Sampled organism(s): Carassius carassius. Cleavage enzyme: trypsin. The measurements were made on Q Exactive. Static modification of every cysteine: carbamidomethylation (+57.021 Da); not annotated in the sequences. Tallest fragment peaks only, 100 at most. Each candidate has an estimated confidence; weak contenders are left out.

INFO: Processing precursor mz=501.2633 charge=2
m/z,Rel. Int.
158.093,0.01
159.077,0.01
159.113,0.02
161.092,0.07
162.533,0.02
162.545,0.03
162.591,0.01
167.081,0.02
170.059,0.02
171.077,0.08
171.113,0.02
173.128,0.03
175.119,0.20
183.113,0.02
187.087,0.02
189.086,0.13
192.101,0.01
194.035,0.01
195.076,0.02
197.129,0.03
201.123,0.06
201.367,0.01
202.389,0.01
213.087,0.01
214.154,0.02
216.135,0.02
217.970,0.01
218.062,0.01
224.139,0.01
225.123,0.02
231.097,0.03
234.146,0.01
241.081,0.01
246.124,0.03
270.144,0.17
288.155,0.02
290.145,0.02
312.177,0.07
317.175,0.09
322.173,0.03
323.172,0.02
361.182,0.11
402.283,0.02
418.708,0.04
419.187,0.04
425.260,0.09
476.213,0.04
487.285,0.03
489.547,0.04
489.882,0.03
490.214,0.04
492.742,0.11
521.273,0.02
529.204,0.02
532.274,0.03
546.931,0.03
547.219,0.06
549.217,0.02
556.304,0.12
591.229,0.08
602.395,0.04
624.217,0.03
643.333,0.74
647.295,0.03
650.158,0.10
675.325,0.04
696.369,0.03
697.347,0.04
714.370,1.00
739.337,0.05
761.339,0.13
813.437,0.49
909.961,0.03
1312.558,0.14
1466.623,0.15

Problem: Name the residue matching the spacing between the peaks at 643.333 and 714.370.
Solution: gap=71.037; residue=alanine (A); residue mass=71.037

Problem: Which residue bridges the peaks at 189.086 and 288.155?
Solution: The gap comes to 99.069. The residue that fits is valine (V), residue mass 99.068.

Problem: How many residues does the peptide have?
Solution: The peptide has 9 residues.

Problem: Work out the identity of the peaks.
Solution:
  158.09 y1-NH3
  159.08 AS internal
  161.09 a2
  171.08 b2-H2O
  171.11 VA internal
  173.13 TV-CO internal
  175.12 y1
  183.11 TV-H2O internal
  189.09 b2
  201.12 TV internal
  270.14 b3-H2O
  288.16 b3
  312.18 y2
  322.17 y5++
  425.26 y3
  556.30 y4
  643.33 y5
  697.35 y6-NH3
  714.37 y6
  813.44 y7

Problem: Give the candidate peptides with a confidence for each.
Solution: STVASMIHR, probability 0.99

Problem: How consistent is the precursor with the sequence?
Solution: Theory gives m/z 501.2635; the error is then -0.4 ppm.